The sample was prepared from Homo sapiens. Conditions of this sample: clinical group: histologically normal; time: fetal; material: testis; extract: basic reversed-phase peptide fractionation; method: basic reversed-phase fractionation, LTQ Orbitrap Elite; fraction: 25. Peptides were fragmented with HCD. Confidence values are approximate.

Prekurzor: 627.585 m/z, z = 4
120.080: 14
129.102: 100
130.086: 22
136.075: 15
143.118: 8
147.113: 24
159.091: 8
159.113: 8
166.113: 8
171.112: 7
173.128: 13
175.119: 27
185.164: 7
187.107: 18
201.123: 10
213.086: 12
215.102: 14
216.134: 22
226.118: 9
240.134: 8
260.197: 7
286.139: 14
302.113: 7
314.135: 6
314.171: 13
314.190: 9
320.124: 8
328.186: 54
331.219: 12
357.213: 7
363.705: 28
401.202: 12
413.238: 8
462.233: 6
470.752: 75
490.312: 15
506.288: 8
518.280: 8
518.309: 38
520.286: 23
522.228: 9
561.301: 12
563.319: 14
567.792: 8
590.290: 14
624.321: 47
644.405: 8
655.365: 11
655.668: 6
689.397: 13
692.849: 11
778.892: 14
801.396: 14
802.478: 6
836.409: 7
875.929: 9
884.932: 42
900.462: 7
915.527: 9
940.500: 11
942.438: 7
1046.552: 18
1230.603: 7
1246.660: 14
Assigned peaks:
147.113 → y1 +K
260.197 → y2 +I
561.301 → y4 +DW
689.397 → y5 +K
802.478 → y6 +L
1046.552 → y8 +DE
1246.660 → y10 +TV
655.668 → y17+++
187.107 → b2 +VS
129.102 → y1-H2O
130.086 → y1-NH3
159.113 → a2
120.080 → imm F
159.091 → imm W
Peptide call: VSKIDGDKDGFVTVDELKDWIK
Certainty: very likely
Mods: none
Calculated monoisotopic mass: 2506.2955 Da
Backbone bonds with an ion: 9 of 21
Order not fixed by the main ion series: V1-S2, K3-D5, G6-V12, T13-V14, D15-E16, D19-W20